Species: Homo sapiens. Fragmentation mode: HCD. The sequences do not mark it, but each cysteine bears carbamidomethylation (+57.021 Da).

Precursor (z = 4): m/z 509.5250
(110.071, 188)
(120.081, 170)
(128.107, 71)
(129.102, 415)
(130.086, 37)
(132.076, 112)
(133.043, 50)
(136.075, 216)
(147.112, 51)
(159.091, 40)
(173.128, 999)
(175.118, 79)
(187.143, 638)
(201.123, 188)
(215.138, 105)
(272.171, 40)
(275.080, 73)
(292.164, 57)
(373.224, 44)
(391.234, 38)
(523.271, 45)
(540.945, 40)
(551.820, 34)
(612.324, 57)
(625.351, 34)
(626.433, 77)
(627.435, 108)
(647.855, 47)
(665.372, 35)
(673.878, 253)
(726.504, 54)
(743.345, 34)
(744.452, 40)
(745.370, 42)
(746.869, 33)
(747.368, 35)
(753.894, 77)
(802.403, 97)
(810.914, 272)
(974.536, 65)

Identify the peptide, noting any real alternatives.
#1 TVTINCPFKTENAQKRK (prob. 99%)

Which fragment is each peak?
173.128 a2 | 187.143 internal-TI-CO | 129.102 y1-H2O | 810.914 y13++ | 673.878 y11++ | 201.123 b2 | 120.081 immonium F | 215.138 internal-TI | 802.403 y13-NH3++ | 753.894 y12++ | 275.080 internal-NC | 974.536 y8 | 612.324 y15+++ | 147.112 y1 | 133.043 immonium C(cam) | 373.224 internal-PFK | 744.452 y6 | 540.945 y13+++ | 130.086 y1-NH3 | 625.351 y10++ | 551.820 y9++

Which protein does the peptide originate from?
Polymeric immunoglobulin receptor (PIGR, P01833), residues 147 to 163.

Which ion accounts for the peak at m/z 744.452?
The peak at m/z 744.452 comes from y6, that is, the last 6 residues (NAQKRK), charge 1+.

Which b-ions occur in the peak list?
b2.

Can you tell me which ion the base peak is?
The peak at m/z 173.128 is a2: the first 2 residues (TV), charge 1+, minus CO.